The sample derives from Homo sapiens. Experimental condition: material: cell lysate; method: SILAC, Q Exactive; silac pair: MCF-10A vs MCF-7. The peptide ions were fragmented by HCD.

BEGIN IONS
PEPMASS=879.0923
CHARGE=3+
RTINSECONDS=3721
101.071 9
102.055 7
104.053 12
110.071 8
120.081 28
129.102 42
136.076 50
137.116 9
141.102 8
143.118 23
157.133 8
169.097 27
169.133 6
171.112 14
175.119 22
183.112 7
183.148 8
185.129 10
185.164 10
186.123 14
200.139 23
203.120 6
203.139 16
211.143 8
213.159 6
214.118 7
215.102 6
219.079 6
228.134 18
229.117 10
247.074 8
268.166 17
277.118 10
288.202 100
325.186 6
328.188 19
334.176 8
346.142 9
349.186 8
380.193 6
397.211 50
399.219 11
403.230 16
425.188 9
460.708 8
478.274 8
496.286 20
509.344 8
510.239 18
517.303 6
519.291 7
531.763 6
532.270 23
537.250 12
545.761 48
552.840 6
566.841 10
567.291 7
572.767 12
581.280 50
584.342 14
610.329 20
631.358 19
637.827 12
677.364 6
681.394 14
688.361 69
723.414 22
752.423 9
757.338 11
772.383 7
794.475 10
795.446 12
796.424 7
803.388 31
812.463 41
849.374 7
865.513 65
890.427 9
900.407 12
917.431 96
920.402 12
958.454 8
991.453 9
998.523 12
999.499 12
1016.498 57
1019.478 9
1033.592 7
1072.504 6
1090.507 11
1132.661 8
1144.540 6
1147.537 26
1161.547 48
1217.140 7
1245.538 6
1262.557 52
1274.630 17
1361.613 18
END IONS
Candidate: GLYGKDQQEAALVDMVNDGVEDLR
Estimated confidence: confident
Other possibilities: none close
Chemical formula: C111H179N31O41S | Precursor mass error: -1.7 ppm | Matched intensity: 57% | Bonds covered: 18 of 23 | Protein match: Glutathione S-transferase P (GSTP1, P09211)
Peak labels:
101.071: Q immonium
102.055: E immonium
104.053: M immonium
136.076: Y immonium
143.118: a2
157.133: internal-AL-CO
171.112: b2
175.119: y1
185.129: internal-AL
185.164: internal-LV-CO
186.123: internal-GK
213.159: internal-LV
214.118: internal-VN
215.102: internal-VD
219.079: internal-DM-CO
229.117: internal-VE
247.074: internal-DM
288.202: y2
328.188: internal-LVD
334.176: b3
346.142: internal-VDM
349.186: internal-YGK
403.230: y3
510.239: b9²⁺
519.291: b5
532.270: y4
537.250: b10-NH3²⁺
545.761: b10²⁺
572.767: b11-NH3²⁺
581.280: b11²⁺
637.827: b12²⁺
688.361: y6
803.388: y7
890.427: b8
900.407: y8-NH3
917.431: y8
1016.498: y9
1019.478: b9
1072.504: b10-H2O
1090.507: b10
1147.537: y10
1161.547: b11
1245.538: y11-NH3
1262.557: y11
1274.630: b12